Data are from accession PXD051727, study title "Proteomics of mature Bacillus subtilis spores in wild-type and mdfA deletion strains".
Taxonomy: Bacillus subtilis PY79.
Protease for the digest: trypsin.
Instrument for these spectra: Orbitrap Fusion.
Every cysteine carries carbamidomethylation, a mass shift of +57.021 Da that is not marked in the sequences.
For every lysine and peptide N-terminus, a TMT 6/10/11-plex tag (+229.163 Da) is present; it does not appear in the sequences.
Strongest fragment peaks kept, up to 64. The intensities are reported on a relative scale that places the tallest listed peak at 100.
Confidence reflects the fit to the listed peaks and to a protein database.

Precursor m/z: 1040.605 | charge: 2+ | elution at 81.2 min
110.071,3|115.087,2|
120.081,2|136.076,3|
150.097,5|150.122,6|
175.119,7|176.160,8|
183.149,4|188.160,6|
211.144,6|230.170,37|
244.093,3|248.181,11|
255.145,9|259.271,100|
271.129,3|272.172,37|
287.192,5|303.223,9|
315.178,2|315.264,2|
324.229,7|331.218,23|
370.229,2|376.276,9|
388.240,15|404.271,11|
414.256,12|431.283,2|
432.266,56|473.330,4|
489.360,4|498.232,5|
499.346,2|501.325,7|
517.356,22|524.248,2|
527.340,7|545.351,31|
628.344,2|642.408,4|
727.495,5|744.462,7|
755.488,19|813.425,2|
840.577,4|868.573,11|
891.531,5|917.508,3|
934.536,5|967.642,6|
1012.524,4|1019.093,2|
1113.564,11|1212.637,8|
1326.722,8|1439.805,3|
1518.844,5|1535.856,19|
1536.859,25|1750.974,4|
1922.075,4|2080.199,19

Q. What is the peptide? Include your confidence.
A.
#1 TTLPLLVTAQQGLNEPR (99%)

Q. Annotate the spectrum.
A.
175.119,y1+
183.149,LP-CO internal
211.144,LP internal
230.170,whole tag
244.093,NE internal
255.145,y2-NH3+
272.172,y2+
303.223,a1+
324.229,LPL internal
331.218,b1+
404.271,a2+
414.256,b2-H2O+
432.266,b2+
498.232,y4-NH3+
517.356,a3+
527.340,b3-H2O+
545.351,b3+
628.344,y5+
642.408,b4+
727.495,a5+
755.488,b5+
813.425,y7+
840.577,a6+
868.573,b6+
967.642,b7+
1012.524,y9+
1113.564,y10+
1212.637,y11+
1518.844,y14-NH3+
1535.856,y14+
1536.859,y14+ 13C
2080.199,precursor+

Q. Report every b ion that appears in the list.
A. b1, b2, b3, b4, b5, b6 and b7.

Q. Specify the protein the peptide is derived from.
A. Electron transfer flavoprotein subunit beta (etfB, P94550), residues 168 to 184.